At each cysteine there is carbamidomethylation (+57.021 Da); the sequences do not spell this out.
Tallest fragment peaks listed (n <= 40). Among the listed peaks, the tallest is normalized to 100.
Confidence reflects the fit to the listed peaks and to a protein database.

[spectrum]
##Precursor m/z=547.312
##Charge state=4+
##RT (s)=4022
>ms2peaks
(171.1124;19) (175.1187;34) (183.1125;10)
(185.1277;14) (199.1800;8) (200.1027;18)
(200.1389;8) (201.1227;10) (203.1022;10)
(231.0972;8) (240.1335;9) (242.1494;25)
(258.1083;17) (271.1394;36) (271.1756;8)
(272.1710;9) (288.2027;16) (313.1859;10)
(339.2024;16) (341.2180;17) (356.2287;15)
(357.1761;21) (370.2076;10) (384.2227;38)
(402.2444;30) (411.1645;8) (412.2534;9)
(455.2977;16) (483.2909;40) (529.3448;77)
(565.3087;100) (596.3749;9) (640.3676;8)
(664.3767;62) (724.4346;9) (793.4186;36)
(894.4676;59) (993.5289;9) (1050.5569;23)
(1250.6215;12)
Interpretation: AGAALVIAGLVAEGVTEVYNIR - firm
Modifications: none
Formula: C98H164N26O30
Explained intensity: 80%
Cleavages seen: 15 of 21
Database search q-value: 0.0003
Taxon: Acetivibrio thermocellus
Residues whose order the peaks leave open: A1-A3, A8-G9, L10-E13
Fragment assignments:
171.1124,GL internal
175.1187,y1
183.1125,VT-H2O internal
185.1277,AL internal
200.1027,b3
201.1227,VT internal
203.1022,TE-CO internal
231.0972,TE internal
242.1494,IAG internal
258.1083,AEG internal
271.1394,b4
271.1756,y2-NH3
288.2027,y2
313.1859,GAAL internal
341.2180,VIAG internal
356.2287,a5
357.1761,VAEG internal
384.2227,b5
402.2444,y3
455.2977,a6
483.2909,b6
565.3087,y4
596.3749,b7
664.3767,y5
724.4346,b9
793.4186,y6
894.4676,y7
993.5289,y8
1050.5569,y9

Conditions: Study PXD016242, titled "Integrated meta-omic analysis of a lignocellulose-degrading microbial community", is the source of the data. Recorded for this sample: organism: SEM1b microbial consortium (Ruminiclostridium thermocellum, Coprothermobacter proteolyticus, Methanothermobacter thermautotrophicus and others); material: cells from culture; medium: spruce cellulose medium; time: 18 h. Digestion enzyme: trypsin. Spectra from Q Exactive, fragmentation method HCD.